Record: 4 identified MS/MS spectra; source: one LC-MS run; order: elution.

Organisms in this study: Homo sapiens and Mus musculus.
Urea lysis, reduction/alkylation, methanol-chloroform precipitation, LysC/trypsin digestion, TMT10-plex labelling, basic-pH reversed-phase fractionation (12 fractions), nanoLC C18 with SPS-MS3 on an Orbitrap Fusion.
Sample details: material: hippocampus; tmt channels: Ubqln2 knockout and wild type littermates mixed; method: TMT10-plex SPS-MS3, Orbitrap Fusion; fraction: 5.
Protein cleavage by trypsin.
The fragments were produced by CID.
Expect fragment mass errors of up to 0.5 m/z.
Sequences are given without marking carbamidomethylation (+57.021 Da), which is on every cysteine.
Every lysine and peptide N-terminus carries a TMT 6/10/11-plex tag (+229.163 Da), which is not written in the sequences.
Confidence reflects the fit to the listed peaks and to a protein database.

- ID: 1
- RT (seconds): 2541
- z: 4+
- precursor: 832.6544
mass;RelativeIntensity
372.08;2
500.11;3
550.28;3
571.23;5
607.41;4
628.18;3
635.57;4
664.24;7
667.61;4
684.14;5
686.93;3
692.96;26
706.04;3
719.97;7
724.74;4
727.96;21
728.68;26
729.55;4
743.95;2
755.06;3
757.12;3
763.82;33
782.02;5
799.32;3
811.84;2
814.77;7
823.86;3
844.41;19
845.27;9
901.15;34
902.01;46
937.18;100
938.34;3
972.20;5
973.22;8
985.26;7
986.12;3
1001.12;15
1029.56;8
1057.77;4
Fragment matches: 571.23 b5; 692.96 b18^2; 728.68 b19^2; 763.82 b20^2; 799.32 b9; 844.41 y15^2; 901.15 y30^3; 937.18 y17^2; 1001.12 y19^2; 1029.56 y20^2
Peptide candidates: {"AAGAAGGGGGEGGGGGGGAANPAGGDSAVAGDEERK": "90%"}
Mods: only the fixed ones
Measured neutral mass: 3326.588 Da

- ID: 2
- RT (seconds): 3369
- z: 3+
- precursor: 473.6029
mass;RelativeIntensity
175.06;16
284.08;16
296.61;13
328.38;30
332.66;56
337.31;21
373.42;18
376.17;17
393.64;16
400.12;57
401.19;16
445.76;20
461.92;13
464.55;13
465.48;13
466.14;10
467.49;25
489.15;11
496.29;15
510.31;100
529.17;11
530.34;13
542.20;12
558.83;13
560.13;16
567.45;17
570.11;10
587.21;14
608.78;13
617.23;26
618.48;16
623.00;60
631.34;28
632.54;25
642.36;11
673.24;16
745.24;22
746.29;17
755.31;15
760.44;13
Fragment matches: 175.06 y1; 332.66 b3^2; 400.12 y3; 401.19 y3 13C; 445.76 b5^2; 510.31 b6^2; 529.17 y4; 558.83 b7^2; 623.00 b8^2; 642.36 y5; 755.31 y6
Peptide candidates: {"YRDILEPQR": "99%"}
Mods: only the fixed ones
Measured neutral mass: 1417.787 Da

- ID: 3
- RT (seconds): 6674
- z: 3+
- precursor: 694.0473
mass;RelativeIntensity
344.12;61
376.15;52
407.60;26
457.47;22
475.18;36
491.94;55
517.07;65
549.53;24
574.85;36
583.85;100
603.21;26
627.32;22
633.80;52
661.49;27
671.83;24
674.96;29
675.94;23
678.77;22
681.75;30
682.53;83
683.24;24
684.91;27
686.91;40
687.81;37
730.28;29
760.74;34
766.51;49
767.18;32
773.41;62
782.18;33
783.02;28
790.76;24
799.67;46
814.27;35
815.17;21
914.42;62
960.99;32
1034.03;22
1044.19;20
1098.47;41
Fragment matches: 407.60 y8^2; 491.94 y10^2; 517.07 y5; 549.53 b9^2; 583.85 y12^2; 627.32 y13^2; 633.80 b11^2; 682.53 b12^2; 773.41 b14-H2O^2; 782.18 b14^2; 814.27 y8; 815.17 y8 13C; 914.42 b7; 1098.47 b9
Peptide candidates: {"ADIALNSPSPAPSLPSASR": "90%"}
Mods: only the fixed ones
Measured neutral mass: 2079.120 Da

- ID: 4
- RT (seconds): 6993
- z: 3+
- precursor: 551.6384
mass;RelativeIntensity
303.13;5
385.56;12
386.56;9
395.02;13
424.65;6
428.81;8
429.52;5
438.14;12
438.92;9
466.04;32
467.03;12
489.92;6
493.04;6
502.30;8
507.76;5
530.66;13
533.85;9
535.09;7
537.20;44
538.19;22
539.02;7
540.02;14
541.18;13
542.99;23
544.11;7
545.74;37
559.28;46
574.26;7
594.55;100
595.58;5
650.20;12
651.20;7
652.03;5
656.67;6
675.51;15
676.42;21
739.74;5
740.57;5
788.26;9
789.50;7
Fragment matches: 303.13 y2; 438.14 b6^2; 466.04 y3; 467.03 y3 13C; 489.92 y8^2; 502.30 b7^2; 537.20 y4; 540.02 y9^2; 545.74 precursor-H2O^3; 559.28 b8^2; 574.26 b3; 594.55 b9^2; 650.20 y5; 739.74 b11^2; 788.26 b5
Peptide candidates: {"CLATLSQIAYQR": "99%"}
Mods: only the fixed ones
Measured neutral mass: 1651.893 Da